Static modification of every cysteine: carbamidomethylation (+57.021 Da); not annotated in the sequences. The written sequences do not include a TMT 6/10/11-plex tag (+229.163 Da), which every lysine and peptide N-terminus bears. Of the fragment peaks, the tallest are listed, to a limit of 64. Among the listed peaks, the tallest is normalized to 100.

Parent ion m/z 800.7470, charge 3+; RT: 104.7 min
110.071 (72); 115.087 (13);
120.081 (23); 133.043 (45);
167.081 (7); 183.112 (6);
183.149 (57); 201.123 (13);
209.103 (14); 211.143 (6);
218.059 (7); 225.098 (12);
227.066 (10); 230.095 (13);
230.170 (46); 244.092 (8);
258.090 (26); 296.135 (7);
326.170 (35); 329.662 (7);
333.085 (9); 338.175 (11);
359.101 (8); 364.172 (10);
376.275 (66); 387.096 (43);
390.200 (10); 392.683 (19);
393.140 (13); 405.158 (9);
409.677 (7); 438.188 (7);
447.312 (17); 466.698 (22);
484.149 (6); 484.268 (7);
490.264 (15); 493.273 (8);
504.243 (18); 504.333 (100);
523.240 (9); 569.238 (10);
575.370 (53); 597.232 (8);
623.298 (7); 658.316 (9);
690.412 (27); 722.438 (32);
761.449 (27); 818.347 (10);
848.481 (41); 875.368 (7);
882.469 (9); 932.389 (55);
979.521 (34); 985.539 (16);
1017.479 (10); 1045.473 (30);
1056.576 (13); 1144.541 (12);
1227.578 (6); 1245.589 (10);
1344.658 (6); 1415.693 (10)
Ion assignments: immonium H 110.071, immonium C(cam) 133.043, int VT-H2O 183.112, int VT 201.123, int AH 209.103, int GC 218.059, int HS 225.098, tag ion 230.170, int AHS 296.135, y1 376.275, b1 390.200, y6-H2O(2+) 484.268, y6(2+) 493.273, b3 504.243, y2 504.333, b5 658.316, y3 690.412, y4 761.449, b6 818.347, y5 848.481, b7 875.368, b8 932.389, y6 985.539, a9 1017.479, b9 1045.473, y7 1056.576, b10 1144.541, b11-H2O 1227.578, b11 1245.589, b12 1344.658, b13 1415.693
Plausible peptides:
1) CGGPGCGGLVTVAHSAWQK, 99%
Modifications: only the fixed ones
Precursor mass error: -2.2 ppm
Cleavages seen: 16 of 18
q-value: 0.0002
Precursor neutral mass: 2399.219 Da

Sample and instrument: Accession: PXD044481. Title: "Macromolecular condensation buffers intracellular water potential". Organism(s): Mus musculus. Conditions of this sample: material: primary lung fibroblasts; tmt channels: control, hypoosmotic, hyperosmotic, low temperature, high temperature (duplicates) mixed in one run. Digestion enzyme: trypsin. Data were collected with HCD fragmentation on Q Exactive.